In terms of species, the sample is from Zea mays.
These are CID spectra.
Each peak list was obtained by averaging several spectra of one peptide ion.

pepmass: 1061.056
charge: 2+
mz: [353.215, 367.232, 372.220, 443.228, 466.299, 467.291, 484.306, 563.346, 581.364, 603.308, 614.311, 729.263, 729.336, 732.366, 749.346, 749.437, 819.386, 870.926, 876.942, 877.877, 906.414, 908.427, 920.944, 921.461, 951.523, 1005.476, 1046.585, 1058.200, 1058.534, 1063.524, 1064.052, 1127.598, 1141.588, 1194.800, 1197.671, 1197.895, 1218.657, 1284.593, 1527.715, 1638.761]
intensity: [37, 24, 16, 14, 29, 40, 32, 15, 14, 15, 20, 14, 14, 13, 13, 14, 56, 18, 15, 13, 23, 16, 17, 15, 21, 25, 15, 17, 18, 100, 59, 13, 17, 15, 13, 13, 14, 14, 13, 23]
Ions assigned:
  353.215 b_4-H2O
  466.299 b_5-H2O
  484.306 b_5
  563.346 b_6-H2O
  581.364 b_6
  614.311 y_5
  749.437 b_8-H2O
  819.386 y_14++
  906.414 y_7
  951.523 b_10-H2O
  1005.476 y_8
  1197.671 b_12-H2O
ID: ALVSLPVSAMFVYENPIDR (fairly high)
PTMs: none
Chemical formula: C97H153N23O28S
Bond coverage: 5 of 18
Residues whose order the peaks leave open: A1-L5, V7-F11, Y13-E14, N15-R19